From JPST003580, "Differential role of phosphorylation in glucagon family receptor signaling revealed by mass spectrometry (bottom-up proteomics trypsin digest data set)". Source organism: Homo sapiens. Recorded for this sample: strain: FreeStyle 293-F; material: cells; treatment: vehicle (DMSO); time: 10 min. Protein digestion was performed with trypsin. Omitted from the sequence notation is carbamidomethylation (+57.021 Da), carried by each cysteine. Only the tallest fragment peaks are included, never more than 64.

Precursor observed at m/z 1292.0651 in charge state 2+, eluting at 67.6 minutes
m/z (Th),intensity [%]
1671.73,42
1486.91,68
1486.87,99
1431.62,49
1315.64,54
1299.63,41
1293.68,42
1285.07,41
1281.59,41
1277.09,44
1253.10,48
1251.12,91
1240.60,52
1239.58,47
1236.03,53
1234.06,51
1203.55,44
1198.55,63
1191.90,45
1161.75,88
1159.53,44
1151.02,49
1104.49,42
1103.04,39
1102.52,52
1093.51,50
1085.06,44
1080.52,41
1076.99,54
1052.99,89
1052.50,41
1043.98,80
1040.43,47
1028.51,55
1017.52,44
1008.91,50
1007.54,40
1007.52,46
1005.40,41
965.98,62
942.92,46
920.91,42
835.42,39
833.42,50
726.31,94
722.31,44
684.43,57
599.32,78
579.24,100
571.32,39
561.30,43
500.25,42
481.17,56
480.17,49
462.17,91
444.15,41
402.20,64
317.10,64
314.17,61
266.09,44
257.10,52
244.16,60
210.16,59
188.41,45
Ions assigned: 266.09 [y2 +SC], 480.17 [y4 +VD], 579.24 [y5 +V], 726.31 [y6 +F], 1040.43 [y9 +QDA], 314.17 [b3 +ALE], 500.25 [b4 +W], 599.32 [b5 +V], 1007.54 [b9], 1281.59 [b11 +CN], 1671.73 [b14 +DFQ], 1052.50 [b18 2+], 1159.53 [b20 2+ +VD], 462.17 [y4-H2O], 920.91 [b16-NH3 2+], 1043.98 [b18-NH3 2+], 1093.51 [b19-NH3 2+], 1151.02 [b20-NH3 2+], 571.32 [a5]
Proposed sequence: ALEWVGHTICNDFQDAFVVDSC
ID confidence: 99%
Runners-up: nothing close
Modified residues: only the fixed ones; Share of listed intensity explained: 31%; Cleavages seen: 11 of 21; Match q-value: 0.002; Taxon: Homo sapiens; Measured neutral mass: 2582.116 Da; Peptide ends: one end was not made by the enzyme